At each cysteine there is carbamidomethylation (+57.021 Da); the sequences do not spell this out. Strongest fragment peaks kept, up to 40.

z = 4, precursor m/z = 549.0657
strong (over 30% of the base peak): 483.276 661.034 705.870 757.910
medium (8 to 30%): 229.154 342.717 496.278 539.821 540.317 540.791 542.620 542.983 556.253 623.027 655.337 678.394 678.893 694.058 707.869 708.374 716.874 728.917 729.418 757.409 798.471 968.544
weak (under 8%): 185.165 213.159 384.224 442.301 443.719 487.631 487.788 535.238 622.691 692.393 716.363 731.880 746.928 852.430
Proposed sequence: IVDLKASKKQIKDAVSRMY
Confidence in the match: 0.60
Precursor neutral mass: 2192.234 Da
Identified fragments:
a2: 185.17
b2: 213.16
y4: 556.25
y16(3+): 622.69
y16(3+) M+1: 623.03
y17(3+): 661.03
y18(3+): 694.06

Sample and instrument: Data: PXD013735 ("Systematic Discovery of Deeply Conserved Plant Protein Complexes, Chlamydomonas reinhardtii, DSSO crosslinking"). Sample source (organism): Chlamydomonas reinhardtii. Native lysate fractionated on BioSep SEC-s-4000; fractions crosslinked with 0.5 mM DSSO for 1 h, ultrafiltered, reduced/alkylated, digested with trypsin or chymotrypsin, C18 desalted; Orbitrap Fusion Lumos, 135 min data-dependent MS2 (CID) and MS3 (HCD) crosslink method. Experimental condition: run type: fraction series; strain: UTEX 90; material: whole-cell native extract; treatment: DSSO crosslinking (0.5 mM, 1 hour); extract: size exclusion chromatography fraction of native extract; fraction: SEC fraction 6. The protease here was chymotrypsin. Precursors were fragmented using CID; instrument: Orbitrap Fusion Lumos.